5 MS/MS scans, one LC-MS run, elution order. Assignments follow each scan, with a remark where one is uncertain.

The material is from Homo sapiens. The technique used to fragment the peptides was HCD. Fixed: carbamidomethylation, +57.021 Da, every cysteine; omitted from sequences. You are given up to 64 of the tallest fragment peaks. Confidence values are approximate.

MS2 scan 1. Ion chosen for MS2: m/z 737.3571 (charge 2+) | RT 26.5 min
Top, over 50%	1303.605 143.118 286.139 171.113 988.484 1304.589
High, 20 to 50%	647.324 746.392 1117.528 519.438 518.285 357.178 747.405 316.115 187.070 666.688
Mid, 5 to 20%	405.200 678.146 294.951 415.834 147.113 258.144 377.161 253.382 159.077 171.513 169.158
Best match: AVDAENQVELEEK
How sure: 99%
Chemical formula: C61H100N16O26; Monoisotopic mass: 1472.6995 Da; Precursor mass error: +0.1 ppm; Neutral mass: 1472.700 Da
Peaks accounted for:
  147.113 y1
  405.200 y3
  518.285 y4
  647.324 y5
  746.392 y6
  988.484 y8
  1117.528 y9
  1303.605 y11
  171.113 b2
  286.139 b3
  357.178 b4
  143.118 a2
  258.144 a3
  159.077 internal DA-CO
  187.070 internal DA
  316.115 internal DAE

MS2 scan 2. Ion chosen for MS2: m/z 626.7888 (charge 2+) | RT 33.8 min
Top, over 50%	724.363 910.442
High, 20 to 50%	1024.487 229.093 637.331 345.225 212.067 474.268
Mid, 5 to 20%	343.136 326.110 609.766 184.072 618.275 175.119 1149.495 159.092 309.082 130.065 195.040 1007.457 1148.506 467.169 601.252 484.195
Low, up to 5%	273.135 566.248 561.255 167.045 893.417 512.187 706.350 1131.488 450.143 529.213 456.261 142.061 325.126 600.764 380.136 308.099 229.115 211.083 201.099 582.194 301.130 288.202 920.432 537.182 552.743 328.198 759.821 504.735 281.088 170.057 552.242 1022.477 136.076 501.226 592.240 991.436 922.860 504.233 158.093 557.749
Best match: NNNWSYEGLR
How sure: 99%
Chemical formula: C54H77N17O18; Monoisotopic mass: 1251.5632 Da; Precursor mass error: -0.2 ppm; Neutral mass: 1251.563 Da
Peaks accounted for:
  175.119 y1
  288.202 y2
  345.225 y3
  474.268 y4
  637.331 y5
  724.363 y6
  910.442 y7
  1024.487 y8
  229.093 b2
  343.136 b3
  529.213 b4
  158.093 y1-NH3
  328.198 y3-NH3
  456.261 y4-H2O
  706.350 y6-H2O
  893.417 y7-NH3
  1007.457 y8-NH3
  504.233 y8-NH3^2+
  561.255 y9-NH3^2+
  211.083 b2-H2O
  212.067 b2-NH3
  325.126 b3-H2O
  326.110 b3-NH3
  512.187 b4-NH3
  201.099 a2
  618.275 precursor-NH3^2+
  273.135 internal NW-CO
  301.130 internal NW
  136.076 imm. Y
  159.092 imm. W
  504.735 y8-NH3^2+ isotope

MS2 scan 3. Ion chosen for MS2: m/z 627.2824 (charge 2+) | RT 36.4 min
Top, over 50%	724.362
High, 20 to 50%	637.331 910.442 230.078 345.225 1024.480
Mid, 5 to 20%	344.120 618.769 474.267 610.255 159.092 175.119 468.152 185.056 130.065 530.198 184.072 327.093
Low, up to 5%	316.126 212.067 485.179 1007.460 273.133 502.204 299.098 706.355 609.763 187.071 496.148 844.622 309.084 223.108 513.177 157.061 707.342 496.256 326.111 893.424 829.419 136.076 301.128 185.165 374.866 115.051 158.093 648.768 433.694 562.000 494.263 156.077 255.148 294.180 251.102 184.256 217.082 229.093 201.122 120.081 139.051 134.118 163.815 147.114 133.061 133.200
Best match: N[+0.9840]NNWSYEGLR
How sure: 50%
Competing matches: NN[+0.9840]NWSYEGLR (45%)
Neutral mass: 1252.550 Da
Peaks accounted for for the first candidate:
  175.119 y1
  345.225 y3
  474.267 y4
  637.331 y5
  724.362 y6
  910.442 y7
  1024.480 y8
  230.078 b2
  344.120 b3
  530.198 b4
  158.093 y1-NH3
  706.355 y6-H2O
  707.342 y6-NH3
  1007.460 y8-NH3
  212.067 b2-H2O
  326.111 b3-H2O
  327.093 b3-NH3
  513.177 b4-NH3
  316.126 a3
  502.204 a4
  618.769 precursor-NH3^2+
  187.071 internal EG
  223.108 internal SY-CO
  229.093 internal NN
  251.102 internal SY
  273.133 internal NW-CO
  301.128 internal NW
  136.076 imm. Y
  159.092 imm. W

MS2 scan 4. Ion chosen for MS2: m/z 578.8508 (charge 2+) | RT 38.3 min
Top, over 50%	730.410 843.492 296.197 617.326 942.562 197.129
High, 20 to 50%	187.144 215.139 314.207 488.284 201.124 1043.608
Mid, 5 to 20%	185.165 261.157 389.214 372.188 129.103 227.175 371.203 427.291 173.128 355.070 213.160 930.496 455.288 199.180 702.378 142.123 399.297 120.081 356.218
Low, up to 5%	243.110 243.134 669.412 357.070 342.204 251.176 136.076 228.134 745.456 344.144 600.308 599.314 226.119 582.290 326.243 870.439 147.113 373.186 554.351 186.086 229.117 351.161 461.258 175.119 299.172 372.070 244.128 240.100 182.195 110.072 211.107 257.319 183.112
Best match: ITVLIEVQNK
How sure: 99%
Chemical formula: C52H93N13O16; Monoisotopic mass: 1155.6863 Da; Precursor mass error: +0.6 ppm; Neutral mass: 1155.687 Da
Peaks accounted for:
  147.113 y1
  261.157 y2
  389.214 y3
  488.284 y4
  617.326 y5
  730.410 y6
  843.492 y7
  942.562 y8
  1043.608 y9
  215.139 b2
  314.207 b3
  427.291 b4
  669.412 b6
  129.103 y1-H2O
  244.128 y2-NH3
  371.203 y3-H2O
  372.188 y3-NH3
  599.314 y5-H2O
  197.129 b2-H2O
  296.197 b3-H2O
  187.144 a2
  399.297 a4
  173.128 internal TV-CO
  183.112 internal TV-H2O
  185.165 internal VL-CO
  199.180 internal LI-CO
  201.124 internal TV
  211.107 internal EV-H2O
  213.160 internal VL
  227.175 internal LI
  228.134 internal VQ
  229.117 internal EV
  243.110 internal QN
  243.134 internal IE
  326.243 internal VLI
  342.204 internal IEV
  356.218 internal LIE
  455.288 internal VLIE

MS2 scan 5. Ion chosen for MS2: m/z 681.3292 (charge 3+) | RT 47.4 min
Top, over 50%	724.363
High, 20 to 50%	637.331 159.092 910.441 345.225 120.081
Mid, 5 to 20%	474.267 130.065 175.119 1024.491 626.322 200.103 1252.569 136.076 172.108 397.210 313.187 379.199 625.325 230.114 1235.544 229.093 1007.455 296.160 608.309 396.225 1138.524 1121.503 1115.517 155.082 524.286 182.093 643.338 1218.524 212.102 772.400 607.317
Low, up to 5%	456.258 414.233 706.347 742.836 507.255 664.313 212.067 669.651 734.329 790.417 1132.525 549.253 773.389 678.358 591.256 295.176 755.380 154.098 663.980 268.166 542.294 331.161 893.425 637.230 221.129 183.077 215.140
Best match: QALTQTFNNNWSYEGLR
How sure: 99%
Chemical formula: C90H132N26O29; Monoisotopic mass: 2040.9654 Da; Precursor mass error: +0.2 ppm; Neutral mass: 2040.966 Da
Peaks accounted for:
  175.119 y1
  345.225 y3
  474.267 y4
  637.331 y5
  724.363 y6
  910.441 y7
  1024.491 y8
  1138.524 y9
  1252.569 y10
  200.103 b2
  313.187 b3
  414.233 b4
  542.294 b5
  643.338 b6
  790.417 b7
  456.258 y4-H2O
  706.347 y6-H2O
  1007.455 y8-NH3
  1121.503 y9-NH3
  1235.544 y10-NH3
  182.093 b2-H2O
  183.077 b2-NH3
  295.176 b3-H2O
  296.160 b3-NH3
  396.225 b4-H2O
  397.210 b4-NH3
  524.286 b5-H2O
  625.325 b6-H2O
  772.400 b7-H2O
  773.389 b7-NH3
  1115.517 b10-NH3
  172.108 a2
  212.102 internal TQ-H2O
  215.140 internal LT
  229.093 internal NN
  230.114 internal TQ
  331.161 internal TQT
  120.081 imm. F
  136.076 imm. Y
  159.092 imm. W